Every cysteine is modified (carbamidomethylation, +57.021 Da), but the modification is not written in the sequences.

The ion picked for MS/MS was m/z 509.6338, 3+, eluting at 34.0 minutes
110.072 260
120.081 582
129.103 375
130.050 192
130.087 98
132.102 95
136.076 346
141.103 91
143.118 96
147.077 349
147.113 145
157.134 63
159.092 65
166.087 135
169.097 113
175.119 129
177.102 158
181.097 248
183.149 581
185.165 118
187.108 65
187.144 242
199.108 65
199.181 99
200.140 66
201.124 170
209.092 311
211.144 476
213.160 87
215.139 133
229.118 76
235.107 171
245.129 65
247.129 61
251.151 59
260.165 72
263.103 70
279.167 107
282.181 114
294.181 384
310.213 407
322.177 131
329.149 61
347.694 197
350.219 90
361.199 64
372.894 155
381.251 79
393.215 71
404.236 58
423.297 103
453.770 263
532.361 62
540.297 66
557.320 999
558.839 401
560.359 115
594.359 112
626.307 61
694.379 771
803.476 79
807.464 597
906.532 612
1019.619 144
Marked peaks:
557.320 → y4
694.379 → y5
906.532 → y7
807.464 → y6
183.149 → internal-PI-CO
211.144 → internal-PI
310.213 → internal-PIV
558.839 → y9++
209.092 → b2-H2O
453.770 → y7++
110.072 → imm H
347.694 → y5++
1019.619 → y8
322.177 → b3-H2O
175.119 → y1
185.165 → internal-IV-CO
560.359 → internal-PIVIH
282.181 → internal-PIA
169.097 → internal-AP
594.359 → y10++
279.167 → y4++
423.297 → internal-PIVI
141.103 → internal-AP-CO
350.219 → internal-VIH
213.160 → internal-IV
381.251 → internal-APIV
393.215 → b4-H2O
540.297 → y4-NH3
159.092 → imm W
199.108 → a2
361.199 → y2
251.151 → internal-IH
404.236 → y6++
Shortlist:
  EPIAPIVIHPVWR (confident, 99%)
Mods: none | Chemical formula: C74H115N19O16 | Calculated monoisotopic mass: 1525.8769 Da | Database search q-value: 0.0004 | From protein: Suppressor of yeast profilin deletion (SYP1, P25623) | Residues: 705-717 | Protein's organism: Saccharomyces cerevisiae | Observed mass: 1525.880 Da

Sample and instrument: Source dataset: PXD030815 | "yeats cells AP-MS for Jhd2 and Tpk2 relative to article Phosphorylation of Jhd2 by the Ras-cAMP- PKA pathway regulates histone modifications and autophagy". The sample analysed here came from Saccharomyces cerevisiae. Proteolysis was carried out with trypsin. Which instrument and fragmentation? Q Exactive HF and HCD.